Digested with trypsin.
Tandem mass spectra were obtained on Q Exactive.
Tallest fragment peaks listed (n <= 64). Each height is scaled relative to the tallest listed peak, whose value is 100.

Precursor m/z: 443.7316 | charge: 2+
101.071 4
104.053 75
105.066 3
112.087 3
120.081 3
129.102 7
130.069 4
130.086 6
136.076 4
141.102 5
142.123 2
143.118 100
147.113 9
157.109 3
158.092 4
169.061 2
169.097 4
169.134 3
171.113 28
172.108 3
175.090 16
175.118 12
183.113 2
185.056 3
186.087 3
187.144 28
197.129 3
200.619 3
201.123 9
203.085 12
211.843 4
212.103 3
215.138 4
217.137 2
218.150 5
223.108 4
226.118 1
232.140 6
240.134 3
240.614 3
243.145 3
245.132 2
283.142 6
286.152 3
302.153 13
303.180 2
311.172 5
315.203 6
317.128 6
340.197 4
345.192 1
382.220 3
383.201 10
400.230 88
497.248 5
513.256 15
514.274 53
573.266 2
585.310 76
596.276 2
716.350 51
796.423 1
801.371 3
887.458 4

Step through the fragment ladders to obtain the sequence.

Taking the precursor at m/z 443.7316 with its charge of 2+, we get a neutral mass of 885.449 Da.

y series, C-terminal end first, starting from the mass of water plus a proton (19.018):
y1 175.118: +156.100 = R
y2 232.140: +57.022 = G
y3 303.180: +71.040 = A
y4 400.230: +97.050 = P
y5 514.274: +114.044 = N
y6 585.310: +71.036 = A
y7 716.350: +131.040 = M
The gap from the last y ion to the whole peptide (MH+) is 170.11, which corresponds to maybe A + V, or G + L/I; order not shown

Beginning at a proton (1.007), read the b ions from the N-terminus:
b2 171.113: +170.106 = maybe A + V, or G + L/I; order not shown
b3 302.153: +131.040 = M

So far the sequence reads [170.106 Da]MANPAGR, with masses in place of the unread parts.

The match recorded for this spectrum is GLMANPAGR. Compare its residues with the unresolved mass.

- GL: calculated 170.106, observed 170.106
Peptide mass: 885.449 Da (calculated).

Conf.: almost certain
Peak labels:
m/z 175.12: y1
m/z 232.14: y2
m/z 303.18: y3
m/z 400.23: y4
m/z 200.62: y4(2+)
m/z 514.27: y5
m/z 585.31: y6
m/z 716.35: y7
m/z 171.11: b2
m/z 302.15: b3
m/z 157.11: y1-H2O
m/z 158.09: y1-NH3
m/z 286.15: y3-NH3
m/z 382.22: y4-H2O
m/z 383.20: y4-NH3
m/z 497.25: y5-NH3
m/z 143.12: a2
m/z 141.10: internal PA-CO
m/z 169.10: internal PA
m/z 175.09: internal MA-CO
m/z 186.09: internal AN
m/z 203.09: internal MA
m/z 212.10: internal NP
m/z 217.14: internal LM-CO
m/z 226.12: internal PAG
m/z 245.13: internal LM
m/z 283.14: internal ANP
m/z 317.13: internal MAN
m/z 104.05: immonium M
m/z 112.09: immonium R-NH3